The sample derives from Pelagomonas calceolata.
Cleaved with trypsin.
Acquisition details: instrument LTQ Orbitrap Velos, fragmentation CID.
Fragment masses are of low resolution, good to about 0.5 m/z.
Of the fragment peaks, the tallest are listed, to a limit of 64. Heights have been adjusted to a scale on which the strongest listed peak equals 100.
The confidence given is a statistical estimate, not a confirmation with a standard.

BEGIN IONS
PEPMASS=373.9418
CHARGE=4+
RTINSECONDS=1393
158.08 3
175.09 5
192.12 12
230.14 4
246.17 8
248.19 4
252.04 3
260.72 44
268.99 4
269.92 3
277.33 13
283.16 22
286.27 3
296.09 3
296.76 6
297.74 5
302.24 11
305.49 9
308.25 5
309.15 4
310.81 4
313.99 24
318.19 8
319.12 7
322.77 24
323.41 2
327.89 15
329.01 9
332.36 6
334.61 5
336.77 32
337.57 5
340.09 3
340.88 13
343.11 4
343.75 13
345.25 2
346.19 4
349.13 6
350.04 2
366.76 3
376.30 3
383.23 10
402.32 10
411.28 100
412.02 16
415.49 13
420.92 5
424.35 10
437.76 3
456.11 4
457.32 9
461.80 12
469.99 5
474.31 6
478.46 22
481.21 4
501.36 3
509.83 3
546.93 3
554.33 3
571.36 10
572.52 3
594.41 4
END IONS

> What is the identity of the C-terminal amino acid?
Arginine (R).

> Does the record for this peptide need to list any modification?
Yep: a TMT 6/10/11-plex tag on the N-terminus.

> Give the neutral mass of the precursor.
1491.738 Da [(m/z − 1.00728) × 4].

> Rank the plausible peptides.
(+229.16)-INNTADDHHAR
Probability correct: 0.99

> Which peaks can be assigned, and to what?
y7++ 411.28
y4++ 260.72
b4++ 336.77
b7-H2O++ 478.46
y3++ 192.12
y8++ 461.80
b3 571.36
y7-H2O++ 402.32
y3 383.23
b2 457.32
y5++ 318.19
y2 246.17
y1 175.09
b3 isotope 572.52

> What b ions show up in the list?
b2, b3 and b4.

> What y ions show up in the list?
y1, y2, y3, y4, y5, y7 and y8.

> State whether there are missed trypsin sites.
The peptide contains none.

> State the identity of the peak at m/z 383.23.
Identity of m/z 383.23: y3 - the last 3 residues (HAR), charge 1+.